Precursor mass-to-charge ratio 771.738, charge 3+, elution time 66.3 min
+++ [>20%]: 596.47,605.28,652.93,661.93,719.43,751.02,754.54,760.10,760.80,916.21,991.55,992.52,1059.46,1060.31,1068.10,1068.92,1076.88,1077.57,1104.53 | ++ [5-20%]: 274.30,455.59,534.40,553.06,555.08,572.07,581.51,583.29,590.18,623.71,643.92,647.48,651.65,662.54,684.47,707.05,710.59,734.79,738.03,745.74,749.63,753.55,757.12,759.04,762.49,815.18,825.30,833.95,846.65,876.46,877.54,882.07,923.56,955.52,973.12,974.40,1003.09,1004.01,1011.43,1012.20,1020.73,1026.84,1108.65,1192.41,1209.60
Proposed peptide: NTQM(ox)VSSNIITPISLDDVPPR (90%)
Molecular formula: C98H165N27O35S
Backbone bonds with an ion: 8 of 20
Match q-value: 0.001
Assigned peaks: 991.55 b(9); 652.93 y(12)-H2O++; 605.28 y(11)++; 596.47 y(11)-H2O++; 992.52 b(9) isotope; 661.93 y(12)++; 1104.53 b(10); 1011.43 y(9); 555.08 y(10)++; 590.18 b(5); 1108.65 y(10); 973.12 b(18)++; 583.29 y(5); 1209.60 y(11); 923.56 b(17)++; 553.06 b(10)++; 974.40 b(9)-NH3

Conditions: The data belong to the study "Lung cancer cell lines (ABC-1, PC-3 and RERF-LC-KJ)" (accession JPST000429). The biological source of the sample is Homo sapiens. Sample details: strain: ABC-1; material: cells; health: lung adenocarcinoma. Proteolysis: trypsin. The spectra come from LTQ Orbitrap, and fragmentation was by CID. Fragments were measured at unit resolution, so match them within 0.5 m/z.